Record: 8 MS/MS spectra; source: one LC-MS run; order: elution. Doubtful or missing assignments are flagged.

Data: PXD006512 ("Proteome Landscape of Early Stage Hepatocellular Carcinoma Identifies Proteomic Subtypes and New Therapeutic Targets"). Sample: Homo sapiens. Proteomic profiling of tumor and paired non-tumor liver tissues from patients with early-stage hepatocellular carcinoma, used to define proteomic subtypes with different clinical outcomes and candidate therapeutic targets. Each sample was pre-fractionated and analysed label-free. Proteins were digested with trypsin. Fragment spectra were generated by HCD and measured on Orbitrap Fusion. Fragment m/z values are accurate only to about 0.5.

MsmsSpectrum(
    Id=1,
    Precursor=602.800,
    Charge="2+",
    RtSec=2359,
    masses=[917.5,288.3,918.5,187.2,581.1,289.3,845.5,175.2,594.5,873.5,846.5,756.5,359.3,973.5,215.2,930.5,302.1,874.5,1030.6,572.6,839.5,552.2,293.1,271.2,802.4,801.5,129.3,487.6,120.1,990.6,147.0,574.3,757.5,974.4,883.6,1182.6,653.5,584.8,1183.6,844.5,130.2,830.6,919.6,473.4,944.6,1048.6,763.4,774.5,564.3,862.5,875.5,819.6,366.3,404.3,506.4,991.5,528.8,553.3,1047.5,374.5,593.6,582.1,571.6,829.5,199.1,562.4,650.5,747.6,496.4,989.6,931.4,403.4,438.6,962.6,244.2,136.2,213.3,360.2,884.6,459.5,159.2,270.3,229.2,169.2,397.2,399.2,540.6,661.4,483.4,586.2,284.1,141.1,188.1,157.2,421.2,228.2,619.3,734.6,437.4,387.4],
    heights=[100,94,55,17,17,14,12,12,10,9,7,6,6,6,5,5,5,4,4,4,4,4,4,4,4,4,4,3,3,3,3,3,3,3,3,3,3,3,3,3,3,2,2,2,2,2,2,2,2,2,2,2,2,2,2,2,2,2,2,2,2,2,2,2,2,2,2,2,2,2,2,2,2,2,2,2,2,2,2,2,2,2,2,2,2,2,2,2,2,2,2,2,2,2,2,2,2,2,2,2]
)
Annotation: 175.2 y1 | 187.2 a2 | 215.2 b2 | 271.2 y2-NH3 | 288.3 y2 | 366.3 b3 | 403.4 y3 | 552.2 b5 | 653.5 y5 | 774.5 a7 | 802.4 b7 | 839.5 y7 | 917.5 b8 | 918.5 b8 iso1 | 973.5 y8-NH3 | 974.4 y8-NH3 iso1 | 990.6 y8 | 991.5 y8 iso1 | 1030.6 b9
Sequence: TLEGELHDLR with a sodium ion in place of a proton (+21.982 Da); the site is not settled
Certainty: probable, 90%
Protein's organism: Homo sapiens

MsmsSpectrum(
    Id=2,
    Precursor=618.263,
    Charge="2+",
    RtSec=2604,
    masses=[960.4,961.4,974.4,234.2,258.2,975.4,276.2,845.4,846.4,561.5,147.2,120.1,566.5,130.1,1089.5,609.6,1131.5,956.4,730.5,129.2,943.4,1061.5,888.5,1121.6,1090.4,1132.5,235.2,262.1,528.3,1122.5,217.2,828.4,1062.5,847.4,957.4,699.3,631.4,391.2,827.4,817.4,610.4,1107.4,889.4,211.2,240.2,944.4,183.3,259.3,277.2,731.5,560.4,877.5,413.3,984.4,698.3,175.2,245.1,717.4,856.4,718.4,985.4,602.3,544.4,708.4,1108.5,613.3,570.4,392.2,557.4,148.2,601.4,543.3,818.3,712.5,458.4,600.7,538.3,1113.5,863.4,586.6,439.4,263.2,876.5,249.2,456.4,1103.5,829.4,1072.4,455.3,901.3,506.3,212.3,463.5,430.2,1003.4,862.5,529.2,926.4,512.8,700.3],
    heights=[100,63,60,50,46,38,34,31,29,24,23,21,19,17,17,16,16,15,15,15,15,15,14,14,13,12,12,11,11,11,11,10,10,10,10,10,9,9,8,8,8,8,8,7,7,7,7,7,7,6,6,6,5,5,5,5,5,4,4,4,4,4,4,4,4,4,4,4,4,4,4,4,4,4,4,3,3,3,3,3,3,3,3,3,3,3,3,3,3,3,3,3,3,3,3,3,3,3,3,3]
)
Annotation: 120.1 immonium F | 129.2 y1-H2O | 130.1 y1-NH3 | 147.2 y1 | 234.2 a2 | 245.1 b2-NH3 | 262.1 b2 | 276.2 y2 | 391.2 b3 or y3 | 528.3 b4 | 529.2 b4 iso1 | 538.3 y4 | 561.5 y9²⁺ | 609.6 p-H2O²⁺ | 698.3 b6 | 708.4 y6 | 817.4 a7 | 827.4 b7-H2O or y7-H2O | 828.4 b7-NH3 or y7-NH3 | 845.4 y7 | 943.4 b8-NH3 | 944.4 b8-NH3 iso1 | 956.4 y8-H2O | 960.4 b8 | 961.4 b8 iso1 | 974.4 y8 | 975.4 y8 iso1 | 1061.5 a9 | 1072.4 b9-NH3 | 1089.5 b9 | 1090.4 b9 iso1 | 1103.5 y9-H2O | 1121.6 y9 | 1122.5 y9 iso1
Sequence: NFEDVAFDEK, carrying a sodium ion in place of a proton (+21.982 Da) at an undetermined site
Certainty: probable, 90%
Protein's organism: Homo sapiens

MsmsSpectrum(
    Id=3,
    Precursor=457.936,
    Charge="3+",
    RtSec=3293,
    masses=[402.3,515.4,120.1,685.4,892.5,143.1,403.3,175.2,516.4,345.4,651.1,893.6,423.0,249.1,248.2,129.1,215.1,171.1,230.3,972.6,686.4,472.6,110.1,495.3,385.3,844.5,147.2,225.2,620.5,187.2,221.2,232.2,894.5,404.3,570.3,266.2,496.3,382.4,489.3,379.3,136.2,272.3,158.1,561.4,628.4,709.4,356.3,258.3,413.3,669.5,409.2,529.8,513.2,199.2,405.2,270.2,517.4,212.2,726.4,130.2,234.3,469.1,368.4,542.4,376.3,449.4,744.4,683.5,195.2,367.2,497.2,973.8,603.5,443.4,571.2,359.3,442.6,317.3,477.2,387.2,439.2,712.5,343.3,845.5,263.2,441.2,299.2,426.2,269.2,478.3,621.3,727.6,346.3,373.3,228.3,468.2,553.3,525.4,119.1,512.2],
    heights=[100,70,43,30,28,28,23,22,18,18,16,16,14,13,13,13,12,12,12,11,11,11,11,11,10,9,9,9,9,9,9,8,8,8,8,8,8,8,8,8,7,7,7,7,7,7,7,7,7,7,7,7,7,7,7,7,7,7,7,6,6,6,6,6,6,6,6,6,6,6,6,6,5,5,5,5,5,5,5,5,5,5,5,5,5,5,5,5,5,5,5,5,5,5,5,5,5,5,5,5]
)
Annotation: 143.1 a2 | 158.1 y1-NH3 | 171.1 b2 | 175.2 y1 | 215.1 y2-NH3 | 232.2 y2 | 343.3 y7²⁺ | 345.4 y3 | 385.3 y4-NH3 | 402.3 y4 | 403.3 y4 iso1 | 443.4 y9²⁺ | 515.4 y5 | 516.4 y5 iso1 | 570.3 b6-H2O | 628.4 y6 | 685.4 y7 | 686.4 y7 iso1 | 744.4 b8 | 972.6 y10 | 973.8 y10 iso1
Sequence: GLTQSTVGIIGLGR
Certainty: confident, 99%
Modifications: none
Chemical formula: C59H106N18O19
Protein's organism: Homo sapiens
Termini: one end was not made by the enzyme

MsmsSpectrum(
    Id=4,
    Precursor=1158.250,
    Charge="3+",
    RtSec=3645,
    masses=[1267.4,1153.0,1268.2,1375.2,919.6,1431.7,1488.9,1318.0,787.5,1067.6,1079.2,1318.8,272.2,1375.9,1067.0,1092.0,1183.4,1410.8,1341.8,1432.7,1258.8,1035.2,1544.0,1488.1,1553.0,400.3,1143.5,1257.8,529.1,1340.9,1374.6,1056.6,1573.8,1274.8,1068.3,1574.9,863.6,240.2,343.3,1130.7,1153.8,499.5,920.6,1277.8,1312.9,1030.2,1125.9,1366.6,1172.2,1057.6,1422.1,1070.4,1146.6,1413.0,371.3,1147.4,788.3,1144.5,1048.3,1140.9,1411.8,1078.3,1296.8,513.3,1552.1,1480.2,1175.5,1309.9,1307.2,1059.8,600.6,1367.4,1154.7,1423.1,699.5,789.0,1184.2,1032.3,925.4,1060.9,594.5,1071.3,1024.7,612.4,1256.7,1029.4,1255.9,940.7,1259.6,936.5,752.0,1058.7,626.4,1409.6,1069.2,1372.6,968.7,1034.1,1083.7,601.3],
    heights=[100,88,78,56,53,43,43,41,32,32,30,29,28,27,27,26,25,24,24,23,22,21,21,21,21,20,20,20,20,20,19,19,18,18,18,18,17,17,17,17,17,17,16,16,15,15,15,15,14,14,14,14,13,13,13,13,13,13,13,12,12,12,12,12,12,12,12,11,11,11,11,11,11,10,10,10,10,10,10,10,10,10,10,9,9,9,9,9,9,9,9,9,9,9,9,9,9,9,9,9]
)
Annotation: no assignments
Sequence: unassigned

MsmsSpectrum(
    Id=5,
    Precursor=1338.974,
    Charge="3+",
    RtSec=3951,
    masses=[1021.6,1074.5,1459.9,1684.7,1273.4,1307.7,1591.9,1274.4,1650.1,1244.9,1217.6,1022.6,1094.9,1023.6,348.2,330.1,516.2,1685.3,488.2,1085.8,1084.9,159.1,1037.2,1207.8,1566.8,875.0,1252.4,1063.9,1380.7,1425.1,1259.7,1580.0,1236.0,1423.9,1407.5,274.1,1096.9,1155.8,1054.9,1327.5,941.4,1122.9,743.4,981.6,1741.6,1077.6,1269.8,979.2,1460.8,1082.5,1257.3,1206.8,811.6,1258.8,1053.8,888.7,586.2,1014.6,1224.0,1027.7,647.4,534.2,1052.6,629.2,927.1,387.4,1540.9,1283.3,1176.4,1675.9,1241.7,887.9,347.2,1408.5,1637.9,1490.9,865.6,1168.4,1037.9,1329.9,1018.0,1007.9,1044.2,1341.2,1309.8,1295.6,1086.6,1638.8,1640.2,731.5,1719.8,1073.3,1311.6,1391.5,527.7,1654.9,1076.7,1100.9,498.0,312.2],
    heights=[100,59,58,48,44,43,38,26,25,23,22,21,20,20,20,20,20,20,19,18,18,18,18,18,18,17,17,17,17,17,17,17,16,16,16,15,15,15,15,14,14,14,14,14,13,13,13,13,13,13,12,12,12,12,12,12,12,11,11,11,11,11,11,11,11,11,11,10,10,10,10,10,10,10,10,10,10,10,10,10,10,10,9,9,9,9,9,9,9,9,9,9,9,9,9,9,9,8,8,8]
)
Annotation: 159.1 immonium W | 330.1 b3-H2O | 348.2 b3 | 516.2 b4-H2O | 534.2 b4 | 647.4 b5 | 811.6 y8 | 1021.6 y10 | 1022.6 y10 iso1 | 1085.8 b19²⁺ | 1094.9 y21²⁺ | 1168.4 b10 | 1206.8 y12 | 1273.4 y24²⁺ | 1307.7 y13 | 1380.7 y26²⁺ | 1459.9 y28²⁺ | 1566.8 y15 | 1591.9 y30²⁺ | 1637.9 y16 | 1638.8 y16 iso1 | 1684.7 y32²⁺ | 1741.6 y33²⁺
Sequence: EMSWIADTYASTIGHYDIN(deam)AHAC(cam)VTGKPISQGGIHGR
Certainty: possible, 60%
Other possibilities: EMSWIADTYASTIGHYDINAHAC(cam)VTGKPISQGGIHGR isolated at M+1 - unlikely, 25%
A deamidated peptide is hard to tell from a heavier isotope of the unmodified one.

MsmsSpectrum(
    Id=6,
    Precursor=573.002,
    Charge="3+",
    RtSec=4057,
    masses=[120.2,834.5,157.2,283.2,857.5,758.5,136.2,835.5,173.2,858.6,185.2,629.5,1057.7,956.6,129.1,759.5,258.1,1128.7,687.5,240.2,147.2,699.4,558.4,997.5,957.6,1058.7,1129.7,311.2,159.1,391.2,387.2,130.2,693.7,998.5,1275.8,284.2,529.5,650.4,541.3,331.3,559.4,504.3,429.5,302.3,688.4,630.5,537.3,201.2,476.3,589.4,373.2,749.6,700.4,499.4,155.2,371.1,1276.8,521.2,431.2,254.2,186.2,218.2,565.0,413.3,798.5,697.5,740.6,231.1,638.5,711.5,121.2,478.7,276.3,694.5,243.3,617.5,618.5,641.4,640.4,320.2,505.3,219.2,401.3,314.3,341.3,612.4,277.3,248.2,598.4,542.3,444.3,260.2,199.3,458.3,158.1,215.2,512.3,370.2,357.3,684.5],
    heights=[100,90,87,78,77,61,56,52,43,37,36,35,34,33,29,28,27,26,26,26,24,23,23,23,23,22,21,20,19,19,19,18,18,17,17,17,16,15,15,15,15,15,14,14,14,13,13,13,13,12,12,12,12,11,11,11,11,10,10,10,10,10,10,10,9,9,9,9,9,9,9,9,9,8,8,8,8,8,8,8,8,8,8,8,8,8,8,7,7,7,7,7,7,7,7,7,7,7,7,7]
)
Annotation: 120.2 immonium F | 129.1 y1-H2O | 147.2 y1 | 157.2 a2 | 185.2 b2 | 260.2 y2 | 314.3 b3 | 373.2 y3 | 429.5 y7²⁺ | 529.5 y9²⁺ | 558.4 y4 | 565.0 y10²⁺ | 589.4 b5 | 612.4 y5-NH3 | 629.5 y5 | 630.5 y5 iso1 | 638.5 y11²⁺ | 758.5 y6 | 759.5 y6 iso1 | 857.5 y7 | 858.6 y7 iso1 | 956.6 y8 | 957.6 y8 iso1 | 1057.7 y9 | 1058.7 y9 iso1 | 1128.7 y10 | 1129.7 y10 iso1 | 1275.8 y11 | 1276.8 y11 iso1
Sequence: ALEQFATVVEAK(cam)LIK
Certainty: likely, 75%

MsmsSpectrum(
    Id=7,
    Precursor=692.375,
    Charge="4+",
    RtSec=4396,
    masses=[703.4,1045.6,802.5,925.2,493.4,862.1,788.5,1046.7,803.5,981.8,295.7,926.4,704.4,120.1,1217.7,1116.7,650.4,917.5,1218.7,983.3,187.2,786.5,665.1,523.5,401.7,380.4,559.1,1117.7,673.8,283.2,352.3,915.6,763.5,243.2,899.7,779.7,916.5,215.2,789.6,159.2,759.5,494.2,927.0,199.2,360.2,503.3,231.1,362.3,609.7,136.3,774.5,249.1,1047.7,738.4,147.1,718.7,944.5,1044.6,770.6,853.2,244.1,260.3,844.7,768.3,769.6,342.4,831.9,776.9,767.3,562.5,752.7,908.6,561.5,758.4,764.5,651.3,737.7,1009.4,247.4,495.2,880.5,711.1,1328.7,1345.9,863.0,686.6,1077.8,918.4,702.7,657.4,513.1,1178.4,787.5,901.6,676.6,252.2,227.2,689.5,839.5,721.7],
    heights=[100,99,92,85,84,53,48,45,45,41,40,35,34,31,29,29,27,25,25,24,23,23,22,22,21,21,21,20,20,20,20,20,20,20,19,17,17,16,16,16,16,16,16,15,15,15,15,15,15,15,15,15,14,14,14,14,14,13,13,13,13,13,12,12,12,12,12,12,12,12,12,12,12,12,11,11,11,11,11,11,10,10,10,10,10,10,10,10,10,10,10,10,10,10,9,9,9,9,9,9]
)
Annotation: 120.1 immonium F | 147.1 y1 | 243.2 y2-NH3 | 247.4 b4²⁺ | 252.2 b2 or y5²⁺ | 260.3 y2 | 295.7 b5²⁺ | 401.7 b7²⁺ | 493.4 b4 | 494.2 b4 iso1 | 503.3 y5 | 559.1 y10²⁺ | 650.4 y6 | 651.3 y6 iso1 | 703.4 b6 | 704.4 b6 iso1 | 763.5 y7 | 764.5 y7 iso1 | 774.5 a7 or b20³⁺ | 788.5 y14²⁺ | 802.5 b7 | 803.5 b7 iso1 | 862.1 y15²⁺ | 915.6 b8 | 983.3 y17²⁺ | 1044.6 b9 | 1045.6 y9 | 1046.7 y9 iso1 | 1116.7 y10 | 1117.7 y10 iso1 | 1217.7 y11 | 1218.7 y11 iso1
Sequence: HNQLPLVIEFTEQTAPK(cam)IFGGEIK
Certainty: likely, 75%

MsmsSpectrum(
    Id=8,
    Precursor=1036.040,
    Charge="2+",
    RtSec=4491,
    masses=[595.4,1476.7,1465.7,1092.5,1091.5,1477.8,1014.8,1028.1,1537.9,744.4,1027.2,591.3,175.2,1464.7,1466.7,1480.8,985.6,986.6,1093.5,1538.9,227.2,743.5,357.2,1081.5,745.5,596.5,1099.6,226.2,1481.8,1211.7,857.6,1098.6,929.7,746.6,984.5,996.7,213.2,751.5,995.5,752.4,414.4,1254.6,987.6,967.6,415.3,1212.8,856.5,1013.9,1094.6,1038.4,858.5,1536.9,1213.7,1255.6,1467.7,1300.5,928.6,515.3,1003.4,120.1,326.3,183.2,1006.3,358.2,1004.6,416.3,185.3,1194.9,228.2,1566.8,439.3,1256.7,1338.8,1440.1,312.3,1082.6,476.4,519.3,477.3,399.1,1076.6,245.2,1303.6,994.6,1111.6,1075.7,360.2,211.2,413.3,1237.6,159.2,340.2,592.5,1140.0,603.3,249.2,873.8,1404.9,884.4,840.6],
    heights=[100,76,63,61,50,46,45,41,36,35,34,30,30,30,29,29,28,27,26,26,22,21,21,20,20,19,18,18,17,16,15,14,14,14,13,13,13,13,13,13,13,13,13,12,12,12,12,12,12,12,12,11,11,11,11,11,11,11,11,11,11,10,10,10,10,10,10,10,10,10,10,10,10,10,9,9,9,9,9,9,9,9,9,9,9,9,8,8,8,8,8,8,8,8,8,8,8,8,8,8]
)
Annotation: no assignments
Sequence: unassigned